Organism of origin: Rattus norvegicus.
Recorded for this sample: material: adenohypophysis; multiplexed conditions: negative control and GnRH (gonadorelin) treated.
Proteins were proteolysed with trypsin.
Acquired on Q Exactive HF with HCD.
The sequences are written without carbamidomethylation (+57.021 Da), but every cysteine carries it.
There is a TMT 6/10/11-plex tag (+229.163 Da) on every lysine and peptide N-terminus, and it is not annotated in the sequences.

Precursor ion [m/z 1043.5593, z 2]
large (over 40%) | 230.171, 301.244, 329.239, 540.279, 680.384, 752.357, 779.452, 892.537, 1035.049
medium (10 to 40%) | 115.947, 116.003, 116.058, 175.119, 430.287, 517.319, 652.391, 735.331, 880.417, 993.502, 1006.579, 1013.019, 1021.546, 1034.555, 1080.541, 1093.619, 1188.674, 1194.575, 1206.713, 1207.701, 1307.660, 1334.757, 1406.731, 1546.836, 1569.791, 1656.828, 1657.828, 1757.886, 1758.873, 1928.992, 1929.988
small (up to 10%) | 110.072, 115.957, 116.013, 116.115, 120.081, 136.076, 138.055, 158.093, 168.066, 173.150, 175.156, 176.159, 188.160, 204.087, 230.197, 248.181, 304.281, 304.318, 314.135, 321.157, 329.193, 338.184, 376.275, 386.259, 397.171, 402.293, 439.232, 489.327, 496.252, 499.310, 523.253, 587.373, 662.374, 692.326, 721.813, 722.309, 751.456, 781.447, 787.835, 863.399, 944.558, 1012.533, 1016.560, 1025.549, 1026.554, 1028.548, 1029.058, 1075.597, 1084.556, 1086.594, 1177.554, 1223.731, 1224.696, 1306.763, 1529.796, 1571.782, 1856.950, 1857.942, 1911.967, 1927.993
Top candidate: VTSYVINSLQPDTTYR
Reliability: 99%
Modifications: only the fixed ones; Chemical formula: C90[13C]4H149N22[15N]O30; Error: +4.6 ppm; Share of listed intensity explained: 73%; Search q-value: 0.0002; Protein: Fibronectin type III domain containing 3a (Fndc3a, A0A8I6AXU9); Protein's organism: Rattus norvegicus; Measured neutral mass: 2085.104 Da
Peak annotations:
  540.279 y4
  329.239 b1
  230.171 tag ion
  779.452 b5
  752.357 y6
  680.384 b4
  1035.049 prec-NH3^2
  892.537 b6
  301.244 a1
  1334.757 b10
  430.287 b2
  1307.660 y11
  1194.575 y10
  175.119 y1
  1757.886 y15
  517.319 b3
  1406.731 y12
  1034.555 prec-H2O^2
  1006.579 b7
  880.417 y7
  735.331 y6-NH3
  1657.828 y14 13C
  1080.541 y9
  1546.836 b12
  1656.828 y14
  1093.619 b8
  652.391 a4
  993.502 y8
  1569.791 y13
  662.374 b4-H2O
  338.184 y2
  439.232 y3
  499.310 b3-H2O
  863.399 y7-NH3
  489.327 a3
  751.456 a5
  136.076 Y immonium
  1177.554 y10-NH3
  1306.763 a10
  1529.796 b12-NH3
  321.157 y2-NH3
  1075.597 b8-H2O
  402.293 a2
  158.093 y1-NH3
  523.253 y4-NH3
  314.135 int. PDT